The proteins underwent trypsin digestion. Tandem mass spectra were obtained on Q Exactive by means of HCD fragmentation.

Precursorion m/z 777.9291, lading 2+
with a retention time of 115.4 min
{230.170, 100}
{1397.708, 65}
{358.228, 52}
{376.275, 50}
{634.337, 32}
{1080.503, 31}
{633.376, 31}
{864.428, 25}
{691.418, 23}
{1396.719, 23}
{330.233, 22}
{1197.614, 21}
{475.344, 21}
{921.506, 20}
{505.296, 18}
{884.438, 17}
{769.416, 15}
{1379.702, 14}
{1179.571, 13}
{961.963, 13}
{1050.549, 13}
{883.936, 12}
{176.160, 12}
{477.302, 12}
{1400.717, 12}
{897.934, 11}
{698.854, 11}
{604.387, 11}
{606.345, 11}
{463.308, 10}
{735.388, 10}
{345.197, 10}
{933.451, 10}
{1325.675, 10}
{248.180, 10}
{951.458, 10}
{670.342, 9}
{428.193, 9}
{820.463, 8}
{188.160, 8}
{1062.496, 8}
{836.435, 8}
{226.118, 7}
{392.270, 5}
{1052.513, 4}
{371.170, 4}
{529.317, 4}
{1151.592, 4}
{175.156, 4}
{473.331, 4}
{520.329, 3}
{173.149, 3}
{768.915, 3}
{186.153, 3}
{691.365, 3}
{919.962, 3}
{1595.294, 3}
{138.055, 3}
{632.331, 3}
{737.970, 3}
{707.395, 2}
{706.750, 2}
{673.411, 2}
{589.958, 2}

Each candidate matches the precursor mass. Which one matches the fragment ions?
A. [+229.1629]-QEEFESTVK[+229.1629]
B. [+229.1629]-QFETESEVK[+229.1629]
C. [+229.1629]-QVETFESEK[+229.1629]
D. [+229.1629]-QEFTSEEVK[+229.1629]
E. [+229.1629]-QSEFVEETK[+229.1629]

Option B. Matched b and y ions: 6 for A, 16 for B, 5 for C, 12 for D and 4 for E.

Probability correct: 0.90
Ions assigned:
ion	m/z
whole tag	230.17
b1	358.23
y1	376.28
b3	634.34
b7	1080.50
b5	864.43
y4	691.42
a1	330.23
y8	1197.61
y2	475.34
y6	921.51
b2	505.30
precursor-NH3 2+	769.42
b8	1179.57
y7	1050.55
a2	477.30
y3	604.39
a3	606.35
b4	735.39
b6-H2O	933.45
b6	951.46
y5	820.46
b7-H2O	1062.50
a5	836.44
a7	1052.51
precursor-H2O 2+	768.92
a4	707.40
y4-H2O	673.41